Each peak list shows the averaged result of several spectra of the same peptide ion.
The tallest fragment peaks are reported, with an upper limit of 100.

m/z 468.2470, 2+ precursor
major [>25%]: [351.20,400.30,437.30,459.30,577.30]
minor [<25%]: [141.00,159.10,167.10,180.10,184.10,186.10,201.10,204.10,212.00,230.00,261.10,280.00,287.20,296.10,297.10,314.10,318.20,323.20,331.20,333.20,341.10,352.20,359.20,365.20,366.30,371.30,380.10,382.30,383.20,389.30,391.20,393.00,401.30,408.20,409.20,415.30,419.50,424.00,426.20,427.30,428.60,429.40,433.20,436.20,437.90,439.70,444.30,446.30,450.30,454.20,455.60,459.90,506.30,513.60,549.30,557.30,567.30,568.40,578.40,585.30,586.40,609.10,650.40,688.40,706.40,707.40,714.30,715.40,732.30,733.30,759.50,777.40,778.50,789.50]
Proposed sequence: GTAELIM[Oxidation]GK, 99%
Modifications: oxidation on M7; Formula: C39H70N10O14S; Explained intensity: 63%; Organism: Schizosaccharomyces pombe; Residues the ladder does not order: G8-K9
Peak labels: y2 at 204.10, y3 at 351.20, y5 at 577.30, y6 at 706.40, y7 at 777.40, y7^2+ at 389.30, y8^2+ at 439.70, b2 at 159.10, b4 at 359.20, b6 at 585.30, b7 at 732.30, b3-18 at 212.00, b4-18 at 341.10, b5-18 at 454.20, b6-18 at 567.30, b7-18 at 714.30, precursor-18^2+ at 459.30, y3 isotope at 352.20, b6-18 isotope at 568.40, y5 isotope at 578.40, b6 isotope at 586.40, y6 isotope at 707.40, b7-18 isotope at 715.40, b7 isotope at 733.30, y7 isotope at 778.50

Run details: Organism: Schizosaccharomyces pombe. The peptide ions were fragmented by CID. Fragment masses are of low resolution, good to about 0.5 m/z.